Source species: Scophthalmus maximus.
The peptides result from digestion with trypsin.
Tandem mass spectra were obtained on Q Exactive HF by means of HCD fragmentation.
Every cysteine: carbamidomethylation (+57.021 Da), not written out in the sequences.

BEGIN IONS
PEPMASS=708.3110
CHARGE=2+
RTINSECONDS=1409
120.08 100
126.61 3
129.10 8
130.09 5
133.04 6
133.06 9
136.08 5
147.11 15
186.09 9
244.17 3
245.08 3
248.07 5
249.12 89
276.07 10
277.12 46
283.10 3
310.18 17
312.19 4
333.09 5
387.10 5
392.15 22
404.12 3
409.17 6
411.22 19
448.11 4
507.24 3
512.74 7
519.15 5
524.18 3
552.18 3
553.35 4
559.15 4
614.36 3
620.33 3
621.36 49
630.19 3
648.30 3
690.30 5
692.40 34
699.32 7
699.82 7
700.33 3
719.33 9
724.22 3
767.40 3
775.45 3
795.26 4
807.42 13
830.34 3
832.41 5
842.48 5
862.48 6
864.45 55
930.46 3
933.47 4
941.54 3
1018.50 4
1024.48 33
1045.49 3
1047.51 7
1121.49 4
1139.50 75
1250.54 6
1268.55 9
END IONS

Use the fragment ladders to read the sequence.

The neutral mass of the precursor (m/z 708.3110, 2+) is 1414.607 Da.

y series from the C-terminal end, starting value H2O + H+ (19.018):
y1 147.11: +128.09 = K
y2 310.18: +163.07 = Y
y3 411.22: +101.04 = T
y5 621.36: +210.14 = perhaps L/I + P (order unknown)
y6 692.40: +71.04 = A
y7 807.42: +115.02 = D
y8 864.45: +57.03 = G
y9 1024.48: +160.03 = C(+57.02)
y10 1139.50: +115.02 = D
y11 1268.55: +129.05 = E
From the last y ion up to MH+: 147.06 = F

b ladder, starting at 1.007 for a proton, read from the N-terminus:
b2 277.12: +276.11 = perhaps E + F (order unknown)
b3 392.15: +115.03 = D
b4 552.18: +160.03 = C(+57.02)
b6 724.22: +172.04 = perhaps D + G (order unknown)
b7 795.26: +71.04 = A

So far the sequence reads FEDCGDA[gap 210.14]TYK, with masses in place of the unread parts.

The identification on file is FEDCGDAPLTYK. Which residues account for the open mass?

210.14: PL, 210.137 by calculation
Calculated mass 1414.607 Da; observed 1414.607 Da.

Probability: 99%
Ions assigned:
- imm. F, 120.08
- y1-H2O, 129.10
- y1-NH3, 130.09
- imm. C(cam), 133.04
- imm. Y, 136.08
- y1, 147.11
- ED internal, 245.08
- DC-CO internal, 248.07
- a2, 249.12
- DC internal, 276.07
- b2, 277.12
- y2, 310.18
- PLT internal, 312.19
- DCG internal, 333.09
- b3, 392.15
- CGDA internal, 404.12
- y3, 411.22
- y9(2+), 512.74
- a4, 524.18
- b4, 552.18
- y5, 621.36
- y6, 692.40
- b6, 724.22
- b7, 795.26
- y7, 807.42
- y8, 864.45
- y9, 1024.48
- y10-H2O, 1121.49
- y10, 1139.50
- y11-H2O, 1250.54
- y11, 1268.55
Apparently also in the isolation window: QGNADYFITSGDK, charge 2, m/z 708.33; its peaks: y5 507.24, y6 620.33, y7 767.40, y8 930.46, y9 1045.49